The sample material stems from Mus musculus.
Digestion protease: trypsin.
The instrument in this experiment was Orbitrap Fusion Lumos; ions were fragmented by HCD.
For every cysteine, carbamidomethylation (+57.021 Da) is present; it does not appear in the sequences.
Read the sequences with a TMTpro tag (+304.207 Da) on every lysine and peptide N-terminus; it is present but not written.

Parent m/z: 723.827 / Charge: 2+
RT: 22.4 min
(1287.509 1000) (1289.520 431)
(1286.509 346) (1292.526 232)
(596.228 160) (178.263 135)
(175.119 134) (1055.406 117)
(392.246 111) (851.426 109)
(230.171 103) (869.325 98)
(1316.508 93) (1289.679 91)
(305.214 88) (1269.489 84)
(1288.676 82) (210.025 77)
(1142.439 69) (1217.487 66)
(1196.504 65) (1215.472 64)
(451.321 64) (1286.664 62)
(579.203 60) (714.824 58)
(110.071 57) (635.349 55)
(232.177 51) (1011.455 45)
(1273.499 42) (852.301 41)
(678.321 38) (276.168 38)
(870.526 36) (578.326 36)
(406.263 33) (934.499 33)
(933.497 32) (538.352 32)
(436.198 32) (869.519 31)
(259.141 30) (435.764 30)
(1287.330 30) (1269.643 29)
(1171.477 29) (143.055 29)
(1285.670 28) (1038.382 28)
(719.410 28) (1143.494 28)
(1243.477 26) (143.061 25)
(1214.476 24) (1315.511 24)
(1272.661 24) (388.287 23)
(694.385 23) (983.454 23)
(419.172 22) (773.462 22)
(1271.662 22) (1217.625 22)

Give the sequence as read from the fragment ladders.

Taking the precursor at m/z 723.827 with its charge of 2+, we get a neutral mass of 1445.639 Da.

y series, C-terminal residue first, counted from water plus a proton (19.018):
y1 175.119: +156.101 = R
y2 276.168: +101.049 = T
y3 436.198: +160.030 = C(+57.02)
y4 596.228: +160.030 = C(+57.02)
y(n) 869.325: +273.097 = a gap, perhaps C(+57.02) + L/I, or S + W
y(n) 1055.406: +186.081 = W
Last y ion to MH+: 391.24 = S with the terminal +304.21

Beginning at a proton (1.007), read the b ions from the N-terminus:
b1 392.246: +391.239 = S with the terminal +304.21
b2 578.326: +186.080 = W
b3 635.349: +57.023 = G
b5 851.426: +216.077 = a gap, perhaps D + T, or E + S
b6 1011.455: +160.029 = C(+57.02)
b7 1171.477: +160.022 = C(+57.02)
Spacing between the final b ion and MH+ minus water: 257.16 = a gap, perhaps R + T

Putting the steps together: SWG<216.077>CCTR. This is not a full sequence.

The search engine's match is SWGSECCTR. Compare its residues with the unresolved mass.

The gap of 216.077 is SE, calculated 216.075.
Peptide mass: 1445.635 Da (calculated).

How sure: near certain, 99%
Peak annotations: 175.119 y1 +R, 276.168 y2 +T, 436.198 y3 +C, 596.228 y4 +C, 869.325 y7 +GSE, 1055.406 y8 +W, 392.246 b1 +S, 578.326 b2 +W, 635.349 b3 +G, 851.426 b5 +SE, 1011.455 b6 +C, 1171.477 b7 +C, 259.141 y2-NH3, 419.172 y3-NH3, 579.203 y4-NH3, 852.301 y7-NH3, 1038.382 y8-NH3, 983.454 a6, 1143.494 a7, 714.824 prec-H2O++, 305.214 cleaved tag